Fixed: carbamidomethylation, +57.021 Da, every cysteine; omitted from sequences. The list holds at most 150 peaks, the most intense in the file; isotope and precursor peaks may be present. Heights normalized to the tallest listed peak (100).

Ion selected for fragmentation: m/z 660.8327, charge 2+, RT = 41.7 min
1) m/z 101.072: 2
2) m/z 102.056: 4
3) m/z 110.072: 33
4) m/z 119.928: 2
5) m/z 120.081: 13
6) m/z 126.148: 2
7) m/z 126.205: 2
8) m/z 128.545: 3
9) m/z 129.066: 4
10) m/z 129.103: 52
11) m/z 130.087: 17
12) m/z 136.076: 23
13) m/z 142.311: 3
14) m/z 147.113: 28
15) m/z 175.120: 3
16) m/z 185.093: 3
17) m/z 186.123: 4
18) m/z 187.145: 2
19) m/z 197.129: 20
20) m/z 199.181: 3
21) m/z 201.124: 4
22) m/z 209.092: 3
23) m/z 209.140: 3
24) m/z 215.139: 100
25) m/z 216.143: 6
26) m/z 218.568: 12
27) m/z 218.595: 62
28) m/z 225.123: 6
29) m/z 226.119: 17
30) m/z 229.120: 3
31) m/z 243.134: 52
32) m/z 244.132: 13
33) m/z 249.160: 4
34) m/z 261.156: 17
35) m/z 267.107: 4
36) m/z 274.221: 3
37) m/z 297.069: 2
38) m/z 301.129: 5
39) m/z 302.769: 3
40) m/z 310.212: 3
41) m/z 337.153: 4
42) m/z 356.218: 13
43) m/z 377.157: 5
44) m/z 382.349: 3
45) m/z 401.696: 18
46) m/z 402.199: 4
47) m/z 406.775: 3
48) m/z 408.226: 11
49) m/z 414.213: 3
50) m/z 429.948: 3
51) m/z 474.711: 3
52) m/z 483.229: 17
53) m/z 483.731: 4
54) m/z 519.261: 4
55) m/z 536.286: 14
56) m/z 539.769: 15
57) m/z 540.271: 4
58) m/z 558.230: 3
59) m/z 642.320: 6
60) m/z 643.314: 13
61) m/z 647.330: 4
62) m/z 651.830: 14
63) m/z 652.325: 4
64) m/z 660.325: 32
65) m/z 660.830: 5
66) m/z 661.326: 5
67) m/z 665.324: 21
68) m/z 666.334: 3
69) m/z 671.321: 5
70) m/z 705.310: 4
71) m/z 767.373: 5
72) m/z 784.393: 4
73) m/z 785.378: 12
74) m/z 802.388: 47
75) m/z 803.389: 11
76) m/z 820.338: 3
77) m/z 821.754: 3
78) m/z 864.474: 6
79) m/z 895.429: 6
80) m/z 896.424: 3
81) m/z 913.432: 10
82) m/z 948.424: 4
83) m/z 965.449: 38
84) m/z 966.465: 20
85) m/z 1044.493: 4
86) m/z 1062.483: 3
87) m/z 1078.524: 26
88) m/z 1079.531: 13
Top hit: EIIYHEQFNK [almost certain, 99%]
Modifications: none; Molecular formula: C61H89N15O18; Theoretical neutral mass: 1319.6510 Da; Mass error: -0.1 ppm; Matched intensity: 70%; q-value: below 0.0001; Observed mass: 1319.651 Da; Order taken from the database: E1-I2
Annotation: 101.072 [immonium Q]; 102.056 [a1]; 110.072 [immonium H]; 120.081 [immonium F]; 129.103 [y1-H2O]; 130.087 [y1-NH3]; 136.076 [immonium Y]; 147.113 [y1]; 215.139 [a2]; 216.143 [a2 13C]; 225.123 [b2-H2O]; 243.134 [b2]; 244.132 [y2-NH3]; 261.156 [y2]; 267.107 [int(HE)]; 301.129 [int(YH)]; 356.218 [b3]; 401.696 [y6(2+)]; 402.199 [y6(2+) 13C]; 408.226 [y3]; 414.213 [int(IYH)]; 474.711 [y7-NH3(2+)]; 483.229 [y7(2+)]; 483.731 [y7(2+) 13C]; 519.261 [y4-NH3]; 536.286 [y4]; 539.769 [y8(2+)]; 540.271 [y8(2+) 13C]; 558.230 [int(YHEQ)]; 651.830 [parent-H2O(2+)]; 660.830 [parent(2+)]; 661.326 [parent(2+) 13C]; 665.324 [y5]; 767.373 [b6-H2O]; 785.378 [b6]; 802.388 [y6]; 803.389 [y6 13C]; 895.429 [b7-H2O]; 913.432 [b7]; 948.424 [y7-NH3]; 965.449 [y7]; 1078.524 [y8]; 1079.531 [y8 13C]

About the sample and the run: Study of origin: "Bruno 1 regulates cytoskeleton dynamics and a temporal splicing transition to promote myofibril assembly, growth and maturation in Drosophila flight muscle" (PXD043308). The sample under study is from Drosophila melanogaster. The sample: material: flight muscle. The protease used was trypsin. Acquisition: HCD on Q Exactive HF.